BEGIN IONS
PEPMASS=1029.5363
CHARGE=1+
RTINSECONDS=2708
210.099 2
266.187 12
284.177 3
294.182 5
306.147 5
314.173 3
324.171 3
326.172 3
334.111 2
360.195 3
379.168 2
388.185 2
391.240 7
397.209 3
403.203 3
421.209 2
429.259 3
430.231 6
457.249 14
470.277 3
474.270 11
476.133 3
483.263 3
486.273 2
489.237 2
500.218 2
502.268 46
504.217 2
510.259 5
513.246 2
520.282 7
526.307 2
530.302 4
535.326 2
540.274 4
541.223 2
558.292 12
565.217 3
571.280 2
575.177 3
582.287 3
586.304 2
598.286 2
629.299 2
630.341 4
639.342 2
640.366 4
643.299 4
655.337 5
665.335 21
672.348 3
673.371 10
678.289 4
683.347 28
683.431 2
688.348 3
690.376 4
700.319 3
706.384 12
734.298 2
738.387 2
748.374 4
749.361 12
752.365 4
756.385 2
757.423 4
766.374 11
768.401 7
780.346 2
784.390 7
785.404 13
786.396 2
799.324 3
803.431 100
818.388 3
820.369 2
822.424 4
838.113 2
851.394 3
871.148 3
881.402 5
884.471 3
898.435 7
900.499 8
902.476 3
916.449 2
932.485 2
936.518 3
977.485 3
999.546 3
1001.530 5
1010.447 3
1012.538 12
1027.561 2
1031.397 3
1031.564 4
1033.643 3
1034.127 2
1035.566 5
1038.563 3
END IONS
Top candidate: EPPPVYTNL, very strong, 99%
Molecular formula: C48H72N10O15
Matched intensity: 55%
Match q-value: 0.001
Protein: Transcription factor JunB (JUNB, P17275)
Residues: 177-185
Observed mass: 1028.529 Da
Order taken from the database: none
Fragment matches: y7 (803.431), b5-H2O (502.268), b6 (683.347), b6-H2O (665.335), int. PPVY (457.249), y7-H2O (785.404), int. PPVYT (558.292), y6 (706.384), b7-H2O (766.374), y8 (900.499), b7 (784.390), b5 (520.282), b8 (898.435), int. PPPV (391.240), int. PPV (294.182), b8-NH3 (881.402), y4 (510.259), int. PVY (360.195), int. PPVYTN (672.348), b4-H2O (403.203), y7-NH3 (786.396), b4 (421.209), int. YTN (379.168)

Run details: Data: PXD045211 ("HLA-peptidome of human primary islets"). Biological source: Homo sapiens. The samples were not digested with a protease. Measurements were performed with timsTOF SCP as the instrument.